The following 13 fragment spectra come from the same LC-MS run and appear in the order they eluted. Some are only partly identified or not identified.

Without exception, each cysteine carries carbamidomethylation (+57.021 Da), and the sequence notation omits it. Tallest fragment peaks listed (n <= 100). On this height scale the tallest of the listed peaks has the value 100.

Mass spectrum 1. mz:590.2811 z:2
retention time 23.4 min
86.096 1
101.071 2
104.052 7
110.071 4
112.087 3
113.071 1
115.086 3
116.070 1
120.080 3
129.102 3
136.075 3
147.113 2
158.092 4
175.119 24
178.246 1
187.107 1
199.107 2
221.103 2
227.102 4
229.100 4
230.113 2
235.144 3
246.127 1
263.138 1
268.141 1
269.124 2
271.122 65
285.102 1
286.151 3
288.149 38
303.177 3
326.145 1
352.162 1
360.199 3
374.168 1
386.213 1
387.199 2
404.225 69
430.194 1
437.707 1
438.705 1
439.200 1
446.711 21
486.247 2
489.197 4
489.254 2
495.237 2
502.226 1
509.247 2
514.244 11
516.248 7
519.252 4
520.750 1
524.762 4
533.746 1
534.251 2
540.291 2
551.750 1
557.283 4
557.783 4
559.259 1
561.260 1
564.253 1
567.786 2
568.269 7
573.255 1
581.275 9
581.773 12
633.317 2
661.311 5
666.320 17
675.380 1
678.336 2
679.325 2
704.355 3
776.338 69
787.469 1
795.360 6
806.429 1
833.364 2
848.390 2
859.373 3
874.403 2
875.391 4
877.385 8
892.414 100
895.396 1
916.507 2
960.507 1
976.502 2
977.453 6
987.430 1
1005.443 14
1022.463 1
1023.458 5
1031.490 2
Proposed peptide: MRPEFDTQR
Confidence: secure
Close rivals: none close
Molecular formula: C49H78N16O16S; Mass error: -2.2 ppm
Peaks accounted for: 101.07 [imm(Q)] | 104.05 [imm(M)] | 112.09 [imm(R-NH3)] | 120.08 [imm(F)] | 158.09 [y1-NH3] | 175.12 [y1] | 199.11 [internal PE-CO] | 227.10 [internal PE] | 230.11 [internal TQ] | 271.12 [b2-NH3] | 286.15 [y2-NH3] | 288.15 [b2] | 303.18 [y2] | 374.17 [internal PEF] | 386.21 [y3-H2O] | 387.20 [y3-NH3] | 404.23 [y3] | 430.19 [b7-H2O 2+] | 437.71 [y7-H2O 2+] | 439.20 [b7 2+] | 446.71 [y7 2+] | 486.25 [a4] | 489.20 [internal PEFD] | 502.23 [y4-NH3] | 514.24 [b4] | 516.25 [y8-NH3 2+] | 519.25 [y4] | 524.76 [y8 2+] | 581.28 [p-H2O 2+] | 581.77 [p-NH3 2+] | 633.32 [a5] | 661.31 [b5] | 666.32 [y5] | 776.34 [b6] | 795.36 [y6] | 859.37 [b7-H2O] | 874.40 [y7-H2O] | 875.39 [y7-NH3] | 877.39 [b7] | 892.41 [y7] | 977.45 [a8] | 987.43 [b8-H2O] | 1005.44 [b8] | 1031.49 [y8-NH3]

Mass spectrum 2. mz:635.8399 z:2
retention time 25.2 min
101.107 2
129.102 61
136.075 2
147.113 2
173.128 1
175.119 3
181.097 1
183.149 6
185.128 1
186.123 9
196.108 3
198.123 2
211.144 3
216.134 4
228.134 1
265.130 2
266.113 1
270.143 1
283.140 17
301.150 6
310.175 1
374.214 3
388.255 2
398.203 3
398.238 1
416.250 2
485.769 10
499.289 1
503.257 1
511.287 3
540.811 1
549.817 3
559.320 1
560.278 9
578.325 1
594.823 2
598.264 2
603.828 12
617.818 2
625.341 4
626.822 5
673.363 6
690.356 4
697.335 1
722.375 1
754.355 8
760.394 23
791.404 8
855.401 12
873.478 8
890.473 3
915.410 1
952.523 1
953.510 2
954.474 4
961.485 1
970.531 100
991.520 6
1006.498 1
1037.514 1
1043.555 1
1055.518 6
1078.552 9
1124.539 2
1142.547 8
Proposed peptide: DGKPISLGEAQR
Confidence: secure
Close rivals: none close
Molecular formula: C53H91N17O19; Mass error: -1.9 ppm
Peaks accounted for: 101.11 [imm(K)] | 175.12 [y1] | 183.15 [internal PI-CO] | 186.12 [internal GK] | 211.14 [internal PI] | 283.14 [b3-H2O] | 301.15 [b3] | 374.21 [y3] | 398.20 [b4] | 485.77 [y9 2+] | 503.26 [y4] | 511.29 [b5] | 540.81 [y10-H2O 2+] | 549.82 [y10 2+] | 560.28 [y5] | 578.33 [y11 2+] | 673.36 [y6] | 760.39 [y7] | 873.48 [y8] | 952.52 [y9-H2O] | 953.51 [y9-NH3] | 970.53 [y9] | 1078.55 [b11-H2O]
Likely co-fragmented peptide: KSTVTGVEM(ox)FR (2+, m/z 635.83): 216.13 [b2] | 416.25 [b4] | 598.26 [y4] | 697.34 [y5] | 754.36 [y6] | 855.40 [y7] | 954.47 [y8] | 1055.52 [y9] | 1142.55 [y10]

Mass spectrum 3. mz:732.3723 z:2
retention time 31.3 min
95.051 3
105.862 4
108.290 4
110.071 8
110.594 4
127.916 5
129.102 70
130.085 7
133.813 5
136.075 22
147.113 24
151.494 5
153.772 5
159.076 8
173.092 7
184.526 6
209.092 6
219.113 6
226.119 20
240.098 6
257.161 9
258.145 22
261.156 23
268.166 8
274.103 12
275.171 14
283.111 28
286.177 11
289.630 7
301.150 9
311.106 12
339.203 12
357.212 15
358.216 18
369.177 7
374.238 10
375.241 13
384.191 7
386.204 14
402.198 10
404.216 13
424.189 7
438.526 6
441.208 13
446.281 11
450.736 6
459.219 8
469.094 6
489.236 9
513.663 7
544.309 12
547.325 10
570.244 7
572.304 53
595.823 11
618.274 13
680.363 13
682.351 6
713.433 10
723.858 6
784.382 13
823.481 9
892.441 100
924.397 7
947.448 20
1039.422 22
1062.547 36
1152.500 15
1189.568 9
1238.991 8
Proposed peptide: TGDKGLPDYLEQK
Confidence: secure
Close rivals: none close
Molecular formula: C64H102N16O23; Mass error: -0.2 ppm
Peaks accounted for: 129.10 [y1-H2O] | 130.09 [y1-NH3] | 136.08 [imm(Y)] | 147.11 [y1] | 159.08 [b2] | 257.16 [y2-H2O] | 258.15 [y2-NH3] | 268.17 [internal GLP] | 274.10 [b3] | 275.17 [y2] | 301.15 [internal GDK] | 384.19 [b4-H2O] | 386.20 [y3-H2O] | 402.20 [b4] | 404.22 [y3] | 441.21 [b5-H2O] | 459.22 [b5] | 489.24 [internal LPDY] | 544.31 [a6] | 572.30 [b6] | 595.82 [y10 2+] | 618.27 [internal PDYLE] | 680.36 [y5] | 723.86 [p-NH3 2+] | 784.38 [b8] | 892.44 [y7] | 947.45 [b9] | 1062.55 [y9] | 1189.57 [b11]

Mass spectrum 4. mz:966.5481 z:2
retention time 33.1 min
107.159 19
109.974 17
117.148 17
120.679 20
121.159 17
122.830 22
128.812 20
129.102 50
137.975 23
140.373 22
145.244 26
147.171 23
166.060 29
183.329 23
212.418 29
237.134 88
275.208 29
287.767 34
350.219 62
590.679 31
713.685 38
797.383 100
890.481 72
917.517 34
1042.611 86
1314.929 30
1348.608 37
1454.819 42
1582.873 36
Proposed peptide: VHLQNAQVPSEIVELKK
Confidence: probable
Close rivals: none close
Molecular formula: C86H146N24O26; Mass error: -1.2 ppm
Peaks accounted for: 129.10 [y1-H2O] | 237.13 [b2] | 275.21 [y2] | 350.22 [b3] | 890.48 [b8] | 1042.61 [y9] | 1454.82 [y13] | 1582.87 [y14]

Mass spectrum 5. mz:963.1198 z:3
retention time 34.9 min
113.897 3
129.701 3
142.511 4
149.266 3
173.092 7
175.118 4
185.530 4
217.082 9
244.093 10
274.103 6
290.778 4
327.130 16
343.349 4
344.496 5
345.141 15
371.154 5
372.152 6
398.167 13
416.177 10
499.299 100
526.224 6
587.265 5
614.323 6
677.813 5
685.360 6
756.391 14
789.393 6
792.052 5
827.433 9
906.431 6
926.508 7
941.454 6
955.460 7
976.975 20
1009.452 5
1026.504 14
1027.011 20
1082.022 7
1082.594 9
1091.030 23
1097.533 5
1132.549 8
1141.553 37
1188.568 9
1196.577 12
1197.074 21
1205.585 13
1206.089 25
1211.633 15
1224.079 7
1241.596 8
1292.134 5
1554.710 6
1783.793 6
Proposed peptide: AGDTVQAEVAADTM(ox)HYEGVVAAADGPGIR
Confidence: probable
Close rivals: none close
Molecular formula: C121H191N35O45S; Mass error: -2.7 ppm
Peaks accounted for: 175.12 [y1] | 244.09 [b3] | 274.10 [internal GDT] | 327.13 [b4-H2O] | 345.14 [b4] | 499.30 [y5] | 614.32 [y6] | 685.36 [y7] | 756.39 [y8] | 827.43 [y9] | 926.51 [y10] | 1082.59 [y12] | 1211.63 [y13]

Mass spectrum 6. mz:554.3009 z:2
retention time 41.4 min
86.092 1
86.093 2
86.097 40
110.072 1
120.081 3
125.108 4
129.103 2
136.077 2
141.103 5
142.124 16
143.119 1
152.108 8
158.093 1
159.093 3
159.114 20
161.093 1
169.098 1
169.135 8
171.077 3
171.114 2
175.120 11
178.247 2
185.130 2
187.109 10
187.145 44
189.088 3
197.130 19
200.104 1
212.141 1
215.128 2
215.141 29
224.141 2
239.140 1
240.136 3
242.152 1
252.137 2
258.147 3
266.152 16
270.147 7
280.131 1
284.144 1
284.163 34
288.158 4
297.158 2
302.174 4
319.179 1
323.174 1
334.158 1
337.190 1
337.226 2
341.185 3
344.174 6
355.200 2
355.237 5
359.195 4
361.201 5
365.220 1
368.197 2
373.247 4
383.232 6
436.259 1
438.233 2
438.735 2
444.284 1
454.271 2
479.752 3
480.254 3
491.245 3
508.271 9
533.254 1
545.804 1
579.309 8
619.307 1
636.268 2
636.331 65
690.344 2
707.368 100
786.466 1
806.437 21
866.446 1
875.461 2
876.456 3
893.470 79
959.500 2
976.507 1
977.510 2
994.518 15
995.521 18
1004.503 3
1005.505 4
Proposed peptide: LTSVAGAFWR
Confidence: secure
Close rivals: none close
Molecular formula: C52H78N14O13; Mass error: -0.0 ppm
Peaks accounted for: 86.10 [imm(L/I)] | 120.08 [imm(F)] | 143.12 [internal VA-CO] | 158.09 [y1-NH3] | 159.09 [imm(W)] | 159.11 [internal SV-CO] | 161.09 [internal TS-CO] | 169.10 [internal SV-H2O] | 171.08 [internal TS-H2O] | 171.11 [internal VA] | 175.12 [y1] | 187.11 [internal SV] | 187.15 [a2] | 189.09 [internal TS] | 197.13 [b2-H2O] | 200.10 [internal AGA] | 215.14 [b2] | 240.14 [internal SVA-H2O] | 258.15 [internal SVA] | 270.15 [internal TSV-H2O] | 284.16 [b3-H2O] | 288.16 [internal TSV] | 302.17 [b3] | 334.16 [internal FW] | 344.17 [y2-NH3] | 359.20 [internal TSVA] | 361.20 [y2] | 383.23 [b4-H2O] | 438.23 [y8-H2O 2+] | 454.27 [b5-H2O] | 491.25 [y3-NH3] | 508.27 [y3] | 579.31 [y4] | 619.31 [y5-NH3] | 636.33 [y5] | 690.34 [y6-NH3] | 707.37 [y6] | 806.44 [y7] | 875.46 [y8-H2O] | 893.47 [y8] | 976.51 [y9-H2O] | 994.52 [y9] | 995.52 [y9 isotope]

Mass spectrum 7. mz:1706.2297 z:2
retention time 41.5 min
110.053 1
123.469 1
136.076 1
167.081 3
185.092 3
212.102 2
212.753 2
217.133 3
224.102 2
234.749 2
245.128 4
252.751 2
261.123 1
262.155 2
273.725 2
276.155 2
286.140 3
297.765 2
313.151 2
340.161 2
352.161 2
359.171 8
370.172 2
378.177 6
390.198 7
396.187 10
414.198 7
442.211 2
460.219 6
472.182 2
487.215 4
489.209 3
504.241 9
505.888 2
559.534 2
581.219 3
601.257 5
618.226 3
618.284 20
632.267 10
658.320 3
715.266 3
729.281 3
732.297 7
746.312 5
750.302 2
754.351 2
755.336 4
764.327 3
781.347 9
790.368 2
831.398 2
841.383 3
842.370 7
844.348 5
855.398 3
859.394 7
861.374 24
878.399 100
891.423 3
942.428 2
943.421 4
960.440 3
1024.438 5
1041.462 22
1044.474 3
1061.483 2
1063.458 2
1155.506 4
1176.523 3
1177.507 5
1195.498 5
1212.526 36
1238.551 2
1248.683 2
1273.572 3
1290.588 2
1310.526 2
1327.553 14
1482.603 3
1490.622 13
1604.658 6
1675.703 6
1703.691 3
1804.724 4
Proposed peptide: AGTTTPFNTGDNLTTDEANYDGNYPYNNNEK
Confidence: secure
Close rivals: none close
Molecular formula: C144H207N39O58; Mass error: +0.0 ppm
Peaks accounted for: 136.08 [imm(Y)] | 212.10 [b3-H2O] | 217.13 [internal PF-CO] | 245.13 [internal PF] | 261.12 [internal YP] | 276.16 [y2] | 313.15 [b4-H2O] | 359.17 [internal PFN] | 390.20 [y3] | 414.20 [b5-H2O] | 460.22 [internal TPFN] | 472.18 [internal NNNE] | 487.22 [y4-NH3] | 489.21 [internal PYNN] | 504.24 [y4] | 601.26 [y5-NH3] | 618.28 [y5] | 632.27 [internal PFNTGD] | 658.32 [b7-H2O] | 732.30 [internal PYNNNE] | 764.33 [y6-NH3] | 781.35 [y6] | 790.37 [b8] | 861.37 [y7-NH3] | 878.40 [y7] | 891.42 [b9] | 1024.44 [y8-NH3] | 1041.46 [y8] | 1063.46 [b11] | 1155.51 [y9] | 1177.51 [b12] | 1195.50 [y10-NH3] | 1212.53 [y10] | 1273.57 [b13-NH3] | 1290.59 [b13] | 1310.53 [y11-NH3] | 1327.55 [y11] | 1490.62 [y12] | 1604.66 [y13] | 1675.70 [y14] | 1804.72 [y15]

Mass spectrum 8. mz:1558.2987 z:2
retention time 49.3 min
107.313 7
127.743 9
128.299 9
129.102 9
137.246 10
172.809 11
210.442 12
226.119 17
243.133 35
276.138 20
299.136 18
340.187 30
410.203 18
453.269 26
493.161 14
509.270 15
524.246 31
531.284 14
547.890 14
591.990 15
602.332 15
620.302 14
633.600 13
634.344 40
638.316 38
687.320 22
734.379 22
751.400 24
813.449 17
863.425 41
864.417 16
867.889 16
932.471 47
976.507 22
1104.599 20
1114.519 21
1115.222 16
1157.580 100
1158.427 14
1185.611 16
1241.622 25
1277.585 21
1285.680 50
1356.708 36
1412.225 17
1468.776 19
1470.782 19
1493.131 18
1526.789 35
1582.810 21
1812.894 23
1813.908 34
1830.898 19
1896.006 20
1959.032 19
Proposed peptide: IEVSEEM(ox)KSEVQQLLAKPQPSNPLELY
Confidence: probable
Close rivals: none close
Molecular formula: C137H223N33O47S; Mass error: +1.1 ppm
Peaks accounted for: 243.13 [b2] | 299.14 [internal PSN] | 340.19 [internal PLE] | 410.20 [internal PQPS] | 453.27 [internal PLEL] | 493.16 [internal SEEM(ox)] | 509.27 [internal PSNPL] | 524.25 [internal PQPSN] | 634.34 [y5] | 638.32 [internal PSNPLE] | 687.32 [b6] | 932.47 [y8] | 1114.52 [b10-CH4SO] | 1157.58 [y10] | 1241.62 [b22 2+] | 1277.59 [b11] | 1285.68 [y11] | 1356.71 [y12] | 1812.89 [b16-H2O] | 1813.91 [b16-NH3] | 1830.90 [b16] | 1959.03 [b17]

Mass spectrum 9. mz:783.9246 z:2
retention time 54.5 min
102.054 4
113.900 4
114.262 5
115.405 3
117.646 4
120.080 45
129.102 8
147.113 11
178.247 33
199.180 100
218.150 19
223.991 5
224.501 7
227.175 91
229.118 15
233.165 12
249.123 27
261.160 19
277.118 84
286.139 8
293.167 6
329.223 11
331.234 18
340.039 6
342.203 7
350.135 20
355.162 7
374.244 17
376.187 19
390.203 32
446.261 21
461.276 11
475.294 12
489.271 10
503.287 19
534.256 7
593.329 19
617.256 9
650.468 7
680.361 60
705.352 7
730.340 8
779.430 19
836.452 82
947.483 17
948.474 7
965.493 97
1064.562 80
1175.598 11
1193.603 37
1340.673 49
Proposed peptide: ILFEVEGVSFDIAK
Confidence: secure
Close rivals: none close
Molecular formula: C74H115N15O22; Mass error: +0.3 ppm
Peaks accounted for: 102.05 [imm(E)] | 120.08 [imm(F)] | 129.10 [y1-H2O] | 147.11 [y1] | 199.18 [a2] | 218.15 [y2] | 227.18 [b2] | 229.12 [internal EV] | 233.17 [internal LF-CO] | 249.12 [internal FE-CO] | 261.16 [internal LF] | 277.12 [internal FE] | 286.14 [internal VEG] | 331.23 [y3] | 350.14 [internal SFD] | 374.24 [b3] | 376.19 [internal FEV] | 390.20 [internal LFE] | 446.26 [y4] | 475.29 [a4] | 489.27 [internal LFEV] | 503.29 [b4] | 593.33 [y5] | 680.36 [y6] | 779.43 [y7] | 836.45 [y8] | 947.48 [y9-H2O] | 948.47 [y9-NH3] | 965.49 [y9] | 1064.56 [y10] | 1175.60 [y11-H2O] | 1193.60 [y11] | 1340.67 [y12]

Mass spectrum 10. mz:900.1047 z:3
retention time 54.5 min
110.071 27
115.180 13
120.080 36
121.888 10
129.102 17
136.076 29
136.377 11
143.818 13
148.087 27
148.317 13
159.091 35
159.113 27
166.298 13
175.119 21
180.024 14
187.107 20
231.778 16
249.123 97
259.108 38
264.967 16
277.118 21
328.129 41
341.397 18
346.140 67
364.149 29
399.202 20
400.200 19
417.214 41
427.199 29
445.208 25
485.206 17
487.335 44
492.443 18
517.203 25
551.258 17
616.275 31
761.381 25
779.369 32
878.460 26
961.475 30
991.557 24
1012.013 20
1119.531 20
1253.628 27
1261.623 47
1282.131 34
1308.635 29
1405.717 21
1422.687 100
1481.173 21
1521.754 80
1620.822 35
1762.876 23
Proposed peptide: EFSVVDTGGWVVNSDDIFEDAIRK
Confidence: probable
Close rivals: none close
Molecular formula: C120H180N30O41; Mass error: +0.0 ppm
Peaks accounted for: 120.08 [imm(F)] | 129.10 [y1-H2O] | 159.09 [imm(W)] | 159.11 [internal SV-CO] | 187.11 [internal SV] | 249.12 [a2] | 259.11 [b2-H2O] | 277.12 [b2] | 346.14 [b3-H2O] | 364.15 [b3] | 400.20 [internal GGWV] | 445.21 [b4-H2O] | 487.34 [y4] | 761.38 [y13 2+] | 991.56 [y8] | 1308.64 [y11] | 1422.69 [y12] | 1521.75 [y13] | 1620.82 [y14]

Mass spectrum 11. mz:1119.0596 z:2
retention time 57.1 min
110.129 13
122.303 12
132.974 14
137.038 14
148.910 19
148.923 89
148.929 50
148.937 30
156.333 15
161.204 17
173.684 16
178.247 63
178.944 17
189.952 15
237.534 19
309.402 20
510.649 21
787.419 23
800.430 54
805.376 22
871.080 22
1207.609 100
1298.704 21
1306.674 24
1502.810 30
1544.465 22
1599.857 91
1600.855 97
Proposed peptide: GSMFNTPPVVPIYTAMENLR
Confidence: uncertain
Close rivals: none close
Peaks accounted for: 800.43 [y14 2+] | 1207.61 [y10] | 1306.67 [y11] | 1502.81 [y13] | 1599.86 [y14] | 1600.86 [y14 isotope]

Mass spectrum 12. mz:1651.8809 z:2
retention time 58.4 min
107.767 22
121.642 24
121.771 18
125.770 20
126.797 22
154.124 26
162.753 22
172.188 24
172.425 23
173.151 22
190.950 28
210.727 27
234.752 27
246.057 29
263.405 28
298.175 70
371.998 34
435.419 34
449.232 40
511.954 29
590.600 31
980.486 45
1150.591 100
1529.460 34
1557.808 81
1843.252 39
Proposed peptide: TTLLQILGTLDKPDSGSVVVDGIETSTLSTNK
Confidence: uncertain
Close rivals: none close
Peaks accounted for: 298.18 [b3-H2O] | 449.23 [y4] | 980.49 [y9] | 1150.59 [y11]

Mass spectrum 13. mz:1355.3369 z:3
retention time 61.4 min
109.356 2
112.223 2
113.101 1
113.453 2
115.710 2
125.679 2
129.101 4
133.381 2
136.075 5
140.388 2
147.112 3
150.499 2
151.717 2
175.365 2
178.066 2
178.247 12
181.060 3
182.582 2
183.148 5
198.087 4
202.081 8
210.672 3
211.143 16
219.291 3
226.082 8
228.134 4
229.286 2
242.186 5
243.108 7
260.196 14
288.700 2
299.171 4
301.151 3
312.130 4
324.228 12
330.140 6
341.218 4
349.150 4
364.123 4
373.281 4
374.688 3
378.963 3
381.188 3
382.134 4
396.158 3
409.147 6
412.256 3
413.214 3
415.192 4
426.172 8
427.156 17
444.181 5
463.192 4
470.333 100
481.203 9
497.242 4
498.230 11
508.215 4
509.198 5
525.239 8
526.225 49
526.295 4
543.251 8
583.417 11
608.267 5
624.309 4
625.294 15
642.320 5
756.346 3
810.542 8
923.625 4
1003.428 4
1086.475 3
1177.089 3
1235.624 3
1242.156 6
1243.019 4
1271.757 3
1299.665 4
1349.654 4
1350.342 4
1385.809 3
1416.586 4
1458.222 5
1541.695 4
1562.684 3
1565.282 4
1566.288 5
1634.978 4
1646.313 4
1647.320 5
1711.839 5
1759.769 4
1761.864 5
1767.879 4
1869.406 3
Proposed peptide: QNSNVVMYTLTTDDGRYDDEFLTNYNAINIIPLLK
Confidence: probable
Close rivals: none close
Molecular formula: C180H279N45O60S; Mass error: +0.1 ppm
Peaks accounted for: 129.10 [y1-H2O] | 136.08 [imm(Y)] | 147.11 [y1] | 183.15 [internal IP-CO] | 202.08 [internal NS] | 211.14 [internal IP] | 226.08 [b2-NH3] | 228.13 [internal IN] | 242.19 [y2-H2O] | 243.11 [b2] | 260.20 [y2] | 299.17 [internal NAI] | 301.15 [internal SNV] | 312.13 [b3-H2O] | 324.23 [internal IIP] | 330.14 [b3] | 341.22 [internal INI] | 349.15 [internal YNA] | 373.28 [y3] | 396.16 [internal MYT] | 412.26 [internal AINI] | 413.21 [internal NAIN] | 415.19 [internal NSNV] | 426.17 [b4-H2O] | 427.16 [b4-NH3] | 444.18 [b4] | 463.19 [internal NYNA] | 470.33 [y4] | 525.24 [b5-H2O] | 526.23 [b5-NH3] | 543.25 [b5] | 583.42 [y5] | 624.31 [b6-H2O] | 625.29 [b6-NH3] | 642.32 [b6] | 810.54 [y7] | 923.63 [y8] | 1271.76 [y11] | 1349.65 [p-NH3 3+] | 1385.81 [y12] | 1562.68 [b27-NH3 2+] | 1646.31 [y28 2+] | 1711.84 [y29 2+]

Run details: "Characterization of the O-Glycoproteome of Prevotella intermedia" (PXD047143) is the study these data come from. The sample was taken from Prevotella intermedia ATCC 25611 = DSM 20706. Experimental condition: strain: ATCC 25611. The sample was digested using trypsin. These spectra were measured on Orbitrap Fusion Lumos.